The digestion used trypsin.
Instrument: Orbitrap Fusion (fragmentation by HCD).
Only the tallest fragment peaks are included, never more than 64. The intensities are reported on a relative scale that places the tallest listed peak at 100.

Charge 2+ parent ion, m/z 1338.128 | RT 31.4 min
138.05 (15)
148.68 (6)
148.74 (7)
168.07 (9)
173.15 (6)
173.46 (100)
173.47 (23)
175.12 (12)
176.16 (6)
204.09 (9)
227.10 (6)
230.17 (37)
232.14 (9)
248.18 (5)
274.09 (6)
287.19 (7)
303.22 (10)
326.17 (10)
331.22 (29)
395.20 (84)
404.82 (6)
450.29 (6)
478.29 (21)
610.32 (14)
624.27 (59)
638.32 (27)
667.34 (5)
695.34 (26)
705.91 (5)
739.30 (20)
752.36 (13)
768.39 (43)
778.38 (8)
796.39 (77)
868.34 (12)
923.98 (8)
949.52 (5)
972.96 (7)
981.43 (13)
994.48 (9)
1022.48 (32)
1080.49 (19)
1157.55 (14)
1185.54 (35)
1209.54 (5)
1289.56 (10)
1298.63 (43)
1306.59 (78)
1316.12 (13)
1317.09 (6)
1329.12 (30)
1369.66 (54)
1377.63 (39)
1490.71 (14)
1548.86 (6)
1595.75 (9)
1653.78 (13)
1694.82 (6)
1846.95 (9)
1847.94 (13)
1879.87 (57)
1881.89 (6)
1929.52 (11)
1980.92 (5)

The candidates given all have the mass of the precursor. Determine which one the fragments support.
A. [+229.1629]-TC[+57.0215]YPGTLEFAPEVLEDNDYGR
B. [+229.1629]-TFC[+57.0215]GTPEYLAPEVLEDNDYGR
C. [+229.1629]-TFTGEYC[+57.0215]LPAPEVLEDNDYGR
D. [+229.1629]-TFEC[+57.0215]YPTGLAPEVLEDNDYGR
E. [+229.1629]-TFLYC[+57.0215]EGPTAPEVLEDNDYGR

Select B ([+229.1629]-TFC[+57.0215]GTPEYLAPEVLEDNDYGR).

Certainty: firm, 99%
Peak labels: 395.20 is y3; 1306.59 is y11; 796.39 is b5; 624.27 is y5; 1879.87 is y16; 1369.66 is b10; 768.39 is a5; 1298.63 is b9; 1377.63 is y12; 230.17 is whole tag; 1185.54 is b8; 1022.48 is b7; 1329.12 is p-H2O++; 331.22 is b1; 638.32 is b3; 695.34 is b4; 478.29 is b2; 739.30 is y6; 1080.49 is y9; 1157.55 is a8; 1490.71 is y13; 610.32 is a3; 1653.78 is y14; 981.43 is y8; 868.34 is y7; 175.12 is y1; 1289.56 is y11-NH3; 326.17 is int PEV; 303.22 is a1; 994.48 is a7; 1595.75 is b12; 232.14 is y2; 778.38 is b5-H2O; 227.10 is int PE; 450.29 is a2; 1694.82 is b13; 1209.54 is y10; 1980.92 is y17; 667.34 is a4